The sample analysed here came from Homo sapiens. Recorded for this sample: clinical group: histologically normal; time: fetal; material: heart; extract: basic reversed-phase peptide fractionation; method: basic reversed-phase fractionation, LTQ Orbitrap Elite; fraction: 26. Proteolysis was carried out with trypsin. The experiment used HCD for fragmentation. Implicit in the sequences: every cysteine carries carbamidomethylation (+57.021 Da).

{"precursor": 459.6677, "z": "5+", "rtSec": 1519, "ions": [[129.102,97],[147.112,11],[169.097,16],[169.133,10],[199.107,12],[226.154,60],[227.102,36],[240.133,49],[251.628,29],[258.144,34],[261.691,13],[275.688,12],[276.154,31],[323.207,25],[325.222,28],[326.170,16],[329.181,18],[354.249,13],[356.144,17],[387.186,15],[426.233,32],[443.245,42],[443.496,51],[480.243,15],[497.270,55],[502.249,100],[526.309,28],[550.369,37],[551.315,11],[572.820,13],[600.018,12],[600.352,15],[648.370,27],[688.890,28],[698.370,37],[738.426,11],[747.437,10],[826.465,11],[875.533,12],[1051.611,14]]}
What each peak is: {"y1 +K": 147.112, "y2 +E": 276.154, "y4 +PE": 502.249, "y4(2+)": 251.628, "y6 +PV": 698.370, "y7 +K": 826.465, "y9 +PK": 1051.611, "y9(2+)": 526.309, "y12(2+) +PEV": 688.890, "y13(2+) +V": 738.426, "y16(3+) +PPK": 600.018, "b2 +KE": 258.144, "b4 +PA": 426.233, "b5 +A": 497.270, "b11(2+)": 572.820, "y1-H2O": 129.102, "y3-H2O": 387.186, "b2-H2O": 240.133, "b3-H2O(2+)": 169.097, "b5-NH3": 480.243, "internal-EP-CO": 199.107, "internal-PK": 226.154, "internal-EP": 227.102, "internal-PPK": 323.207, "internal-PKV": 325.222, "internal-VPE": 326.170, "internal-PKK": 354.249, "internal-PEE": 356.144, "internal-PKKPV": 550.369, "internal-PKVPE": 551.315, "internal-PPKVPE": 648.370, "y16(3+) 13C": 600.352}
Rank 1: KEPAAPPKVPEVPKKPVPEEK (99%)
Mods: none | Theoretical neutral mass: 2293.3046 Da | Precursor error: -1.1 ppm | Share of listed intensity explained: 85% | Backbone bonds with an ion: 12 of 20 | Measured neutral mass: 2293.302 Da